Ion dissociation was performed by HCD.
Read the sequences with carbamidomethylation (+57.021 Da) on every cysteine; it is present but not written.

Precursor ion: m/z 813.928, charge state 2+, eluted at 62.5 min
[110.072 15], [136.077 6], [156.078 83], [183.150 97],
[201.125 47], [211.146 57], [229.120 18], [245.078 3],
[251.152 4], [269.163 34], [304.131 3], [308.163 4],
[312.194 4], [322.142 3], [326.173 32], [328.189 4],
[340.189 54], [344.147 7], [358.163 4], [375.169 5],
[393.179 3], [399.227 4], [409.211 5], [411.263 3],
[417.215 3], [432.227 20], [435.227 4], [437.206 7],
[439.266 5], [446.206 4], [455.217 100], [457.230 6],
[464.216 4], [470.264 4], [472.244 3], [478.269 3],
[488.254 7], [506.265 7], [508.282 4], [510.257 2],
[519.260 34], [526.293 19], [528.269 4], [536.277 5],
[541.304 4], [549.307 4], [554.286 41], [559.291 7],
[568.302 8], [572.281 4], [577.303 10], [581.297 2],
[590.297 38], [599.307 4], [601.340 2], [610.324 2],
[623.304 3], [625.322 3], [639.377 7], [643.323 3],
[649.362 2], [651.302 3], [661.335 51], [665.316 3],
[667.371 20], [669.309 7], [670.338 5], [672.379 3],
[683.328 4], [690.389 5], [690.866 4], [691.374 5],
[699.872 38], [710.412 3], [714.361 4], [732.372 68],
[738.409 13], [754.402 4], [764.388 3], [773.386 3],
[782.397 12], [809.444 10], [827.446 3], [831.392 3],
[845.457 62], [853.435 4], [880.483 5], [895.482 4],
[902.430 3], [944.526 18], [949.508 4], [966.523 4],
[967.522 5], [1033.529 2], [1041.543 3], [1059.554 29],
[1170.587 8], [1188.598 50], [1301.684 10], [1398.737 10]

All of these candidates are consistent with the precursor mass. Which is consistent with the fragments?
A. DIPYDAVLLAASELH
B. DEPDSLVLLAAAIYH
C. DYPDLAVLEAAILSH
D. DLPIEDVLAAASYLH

DLPIEDVLAAASYLH, candidate D. How many b and y ions does each candidate match? 7 for A, 3 for B, 1 for C and 21 for D.

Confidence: 99%
Identified fragments: 110.072 = imm. H, 136.077 = imm. Y, 156.078 = y1, 183.150 = internal-LP-CO, 201.125 = a2, 211.146 = internal-LP, 229.120 = b2, 245.078 = internal-ED, 251.152 = y2-H2O, 269.163 = y2, 304.131 = internal-ASY-H2O, 308.163 = b3-H2O, 322.142 = internal-ASY, 326.173 = b3, 328.189 = internal-DVL, 340.189 = internal-PIE, 344.147 = internal-EDV, 358.163 = internal-IED, 393.179 = internal-AASY, 399.227 = internal-DVLA, 432.227 = y3, 435.227 = internal-ASYL, 455.217 = internal-PIED, 457.230 = internal-IEDV, 519.260 = y4, 554.286 = internal-PIEDV, 568.302 = b5, 572.281 = y5-H2O, 590.297 = y5, 643.323 = y6-H2O, 661.335 = y6, 665.316 = b6-H2O, 667.371 = internal-PIEDVL, 683.328 = b6, 690.866 = y13-H2O²⁺, 691.374 = y13-H2O²⁺ isotope, 699.872 = y13²⁺, 714.361 = y7-H2O, 732.372 = y7, 754.402 = a7, 764.388 = b7-H2O, 782.397 = b7, 827.446 = y8-H2O, 845.457 = y8, 895.482 = b8, 944.526 = y9, 966.523 = b9, 967.522 = b9 isotope, 1041.543 = y10-H2O, 1059.554 = y10, 1170.587 = y11-H2O, 1188.598 = y11, 1301.684 = y12, 1398.737 = y13